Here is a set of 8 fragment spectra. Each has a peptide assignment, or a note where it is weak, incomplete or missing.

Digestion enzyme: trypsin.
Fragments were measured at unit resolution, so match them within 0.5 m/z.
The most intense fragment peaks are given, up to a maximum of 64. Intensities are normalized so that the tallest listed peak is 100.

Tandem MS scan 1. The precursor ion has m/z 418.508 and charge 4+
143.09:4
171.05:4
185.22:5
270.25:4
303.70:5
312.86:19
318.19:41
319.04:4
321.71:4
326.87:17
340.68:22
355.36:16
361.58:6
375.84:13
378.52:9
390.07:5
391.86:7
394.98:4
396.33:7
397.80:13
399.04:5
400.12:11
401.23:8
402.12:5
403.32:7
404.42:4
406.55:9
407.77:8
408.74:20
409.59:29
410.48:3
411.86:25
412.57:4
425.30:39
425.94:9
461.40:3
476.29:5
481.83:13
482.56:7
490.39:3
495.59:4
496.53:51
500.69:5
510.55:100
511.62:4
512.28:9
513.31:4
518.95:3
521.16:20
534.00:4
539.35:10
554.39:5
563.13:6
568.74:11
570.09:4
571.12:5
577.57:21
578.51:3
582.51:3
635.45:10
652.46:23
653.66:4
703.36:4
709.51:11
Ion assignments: none
Suggested sequence: unknown

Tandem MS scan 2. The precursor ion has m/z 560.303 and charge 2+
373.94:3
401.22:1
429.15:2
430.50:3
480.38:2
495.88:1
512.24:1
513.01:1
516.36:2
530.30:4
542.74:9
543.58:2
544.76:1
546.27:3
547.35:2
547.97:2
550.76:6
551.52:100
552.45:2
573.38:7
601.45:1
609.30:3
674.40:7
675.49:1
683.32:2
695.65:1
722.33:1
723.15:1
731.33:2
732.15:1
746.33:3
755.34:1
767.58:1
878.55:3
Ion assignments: {"516.36": "y4", "573.38": "y5", "674.40": "y6", "878.55": "y8", "530.30": "b5-NH3", "551.52": "parent-H2O++", "675.49": "y6 iso1"}
Suggested sequence: QLGFTGPMLR
Est. probability: 90%
Runners-up: none found
Share of listed intensity explained: 69%
Bonds covered: 4 of 9
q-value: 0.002

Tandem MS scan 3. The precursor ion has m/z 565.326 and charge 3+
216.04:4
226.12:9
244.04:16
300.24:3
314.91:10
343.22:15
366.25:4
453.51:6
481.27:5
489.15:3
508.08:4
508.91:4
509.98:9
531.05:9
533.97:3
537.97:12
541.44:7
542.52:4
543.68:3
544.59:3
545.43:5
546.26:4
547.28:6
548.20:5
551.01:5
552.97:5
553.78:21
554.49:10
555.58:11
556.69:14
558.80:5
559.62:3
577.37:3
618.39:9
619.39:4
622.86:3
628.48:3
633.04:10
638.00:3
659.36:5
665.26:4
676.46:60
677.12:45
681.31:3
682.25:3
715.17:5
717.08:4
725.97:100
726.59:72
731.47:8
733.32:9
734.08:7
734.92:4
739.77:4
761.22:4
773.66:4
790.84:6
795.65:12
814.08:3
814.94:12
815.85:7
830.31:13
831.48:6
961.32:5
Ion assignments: {"541.44": "y5", "453.51": "y8++", "509.98": "y9++", "633.04": "y11++", "725.97": "y13++", "244.04": "b2", "343.22": "b3", "226.12": "b2-H2O", "659.36": "b6-NH3", "676.46": "b6 or y12++"}
Suggested sequence: NEVSFVIHNLPIIAK
Est. probability: 85%
Runners-up: other - 15%
Share of listed intensity explained: 36%
Bonds covered: 6 of 14
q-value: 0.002

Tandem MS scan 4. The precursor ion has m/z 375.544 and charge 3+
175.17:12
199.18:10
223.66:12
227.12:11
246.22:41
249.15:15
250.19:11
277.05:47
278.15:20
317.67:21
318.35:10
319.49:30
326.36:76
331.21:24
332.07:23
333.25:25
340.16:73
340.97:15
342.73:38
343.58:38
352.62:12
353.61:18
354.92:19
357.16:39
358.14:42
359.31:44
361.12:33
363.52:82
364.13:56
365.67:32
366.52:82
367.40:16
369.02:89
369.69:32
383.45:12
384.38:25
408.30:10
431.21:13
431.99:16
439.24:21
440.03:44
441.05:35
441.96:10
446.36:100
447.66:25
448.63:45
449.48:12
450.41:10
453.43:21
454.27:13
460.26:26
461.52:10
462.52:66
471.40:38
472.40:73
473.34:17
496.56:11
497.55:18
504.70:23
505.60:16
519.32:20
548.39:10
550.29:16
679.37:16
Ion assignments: none
Suggested sequence: unknown

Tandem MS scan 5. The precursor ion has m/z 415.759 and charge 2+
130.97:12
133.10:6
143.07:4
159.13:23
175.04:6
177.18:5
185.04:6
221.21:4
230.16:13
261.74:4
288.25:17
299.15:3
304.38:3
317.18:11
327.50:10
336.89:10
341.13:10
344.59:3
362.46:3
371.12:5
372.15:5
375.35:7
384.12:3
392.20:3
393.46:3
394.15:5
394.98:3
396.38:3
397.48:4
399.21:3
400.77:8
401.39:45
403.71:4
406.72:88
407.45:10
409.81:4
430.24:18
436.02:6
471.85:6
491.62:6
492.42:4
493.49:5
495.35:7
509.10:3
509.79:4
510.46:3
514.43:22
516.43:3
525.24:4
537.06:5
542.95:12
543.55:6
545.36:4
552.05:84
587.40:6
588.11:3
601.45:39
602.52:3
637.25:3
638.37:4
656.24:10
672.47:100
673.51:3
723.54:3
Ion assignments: {"288.25": "y2", "401.39": "y3", "514.43": "y4", "601.45": "y5", "230.16": "b3", "317.18": "b4", "430.24": "b5", "299.15": "b4-H2O", "525.24": "b6-H2O", "638.37": "b7-H2O", "406.72": "parent-H2O++", "602.52": "y5 iso1"}
Suggested sequence: AGTSLILR
Est. probability: 80%
Runners-up: other - 20%

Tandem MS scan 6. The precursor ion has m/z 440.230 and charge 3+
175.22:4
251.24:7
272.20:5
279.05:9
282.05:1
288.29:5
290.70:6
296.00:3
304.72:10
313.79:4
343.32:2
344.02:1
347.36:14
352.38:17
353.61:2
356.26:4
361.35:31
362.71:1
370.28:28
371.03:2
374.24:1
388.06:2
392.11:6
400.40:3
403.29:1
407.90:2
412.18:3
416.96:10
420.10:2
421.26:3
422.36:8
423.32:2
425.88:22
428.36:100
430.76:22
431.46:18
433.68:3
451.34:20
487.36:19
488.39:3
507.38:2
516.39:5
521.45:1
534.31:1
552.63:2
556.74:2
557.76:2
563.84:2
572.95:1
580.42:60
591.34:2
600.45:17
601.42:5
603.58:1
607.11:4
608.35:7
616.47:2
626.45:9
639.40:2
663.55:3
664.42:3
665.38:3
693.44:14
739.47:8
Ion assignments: none
Suggested sequence: not identified

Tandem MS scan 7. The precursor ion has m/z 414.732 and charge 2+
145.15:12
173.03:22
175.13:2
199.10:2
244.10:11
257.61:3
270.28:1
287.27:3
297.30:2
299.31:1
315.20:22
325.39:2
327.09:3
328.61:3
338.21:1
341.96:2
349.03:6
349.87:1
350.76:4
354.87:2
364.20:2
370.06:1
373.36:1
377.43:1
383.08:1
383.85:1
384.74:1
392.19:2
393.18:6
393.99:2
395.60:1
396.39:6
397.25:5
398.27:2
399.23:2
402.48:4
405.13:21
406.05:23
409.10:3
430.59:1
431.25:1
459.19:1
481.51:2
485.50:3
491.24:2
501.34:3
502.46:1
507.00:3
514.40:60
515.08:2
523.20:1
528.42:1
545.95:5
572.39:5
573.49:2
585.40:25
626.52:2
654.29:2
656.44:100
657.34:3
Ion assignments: none
Suggested sequence: no reliable match

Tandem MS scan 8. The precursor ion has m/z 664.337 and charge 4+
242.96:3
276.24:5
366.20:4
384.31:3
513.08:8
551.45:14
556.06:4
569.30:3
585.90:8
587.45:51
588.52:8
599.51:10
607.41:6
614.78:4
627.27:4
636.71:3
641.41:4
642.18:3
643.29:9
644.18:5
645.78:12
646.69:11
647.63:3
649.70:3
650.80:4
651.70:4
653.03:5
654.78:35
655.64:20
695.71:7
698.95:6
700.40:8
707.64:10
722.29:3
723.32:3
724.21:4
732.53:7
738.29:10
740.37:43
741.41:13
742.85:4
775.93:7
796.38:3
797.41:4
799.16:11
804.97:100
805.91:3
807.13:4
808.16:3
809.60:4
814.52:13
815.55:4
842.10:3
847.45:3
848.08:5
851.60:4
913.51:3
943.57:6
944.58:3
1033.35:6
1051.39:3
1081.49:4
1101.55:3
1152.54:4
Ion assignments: {"643.29": "y6", "740.37": "y7", "804.97": "y24+++", "242.96": "b2", "587.45": "b11++ or b5", "644.18": "y6 iso1"}
Suggested sequence: QNSTRTSAITLGNAQAGQDPGPGEKR
Est. probability: 95%
Runners-up: none found
Share of listed intensity explained: 37%
Bonds covered: 3 of 25
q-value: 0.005